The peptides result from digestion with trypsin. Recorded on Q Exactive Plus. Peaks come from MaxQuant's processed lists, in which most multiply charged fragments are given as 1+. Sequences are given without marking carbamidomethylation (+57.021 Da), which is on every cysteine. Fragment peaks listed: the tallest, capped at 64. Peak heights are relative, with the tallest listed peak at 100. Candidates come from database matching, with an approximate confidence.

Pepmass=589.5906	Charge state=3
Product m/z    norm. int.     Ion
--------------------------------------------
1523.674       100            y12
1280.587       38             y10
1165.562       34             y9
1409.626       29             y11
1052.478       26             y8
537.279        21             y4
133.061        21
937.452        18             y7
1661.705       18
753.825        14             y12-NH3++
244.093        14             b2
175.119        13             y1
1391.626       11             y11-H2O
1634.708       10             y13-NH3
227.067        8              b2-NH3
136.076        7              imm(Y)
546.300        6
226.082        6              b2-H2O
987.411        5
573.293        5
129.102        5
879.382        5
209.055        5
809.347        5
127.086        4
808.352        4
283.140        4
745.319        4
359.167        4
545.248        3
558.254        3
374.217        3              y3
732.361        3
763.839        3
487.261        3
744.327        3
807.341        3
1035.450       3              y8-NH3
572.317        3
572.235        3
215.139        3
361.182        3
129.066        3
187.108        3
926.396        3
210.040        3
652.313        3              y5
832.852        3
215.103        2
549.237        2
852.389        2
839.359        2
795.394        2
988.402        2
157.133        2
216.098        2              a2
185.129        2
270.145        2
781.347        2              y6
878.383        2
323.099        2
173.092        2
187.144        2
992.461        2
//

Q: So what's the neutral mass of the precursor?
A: First m/z − 1.00728, then × 3: 1765.750 Da.

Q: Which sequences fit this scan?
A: {"DQNEDIDREDYAQR": "99%"}

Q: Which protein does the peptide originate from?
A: Recombination-associated protein RdgC (rdgC, A0ABD0BTH9), residues 266 to 279.

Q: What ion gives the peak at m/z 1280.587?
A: It is y10 at m/z 1280.587: the last 10 residues (DIDREDYAQR), charge 1+.

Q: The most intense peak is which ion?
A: mz=1523.674; ion=y12; description=the last 12 residues (NEDIDREDYAQR), charge 1+

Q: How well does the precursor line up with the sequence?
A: The deviation from the calculated m/z of 589.5907 is -0.2 ppm.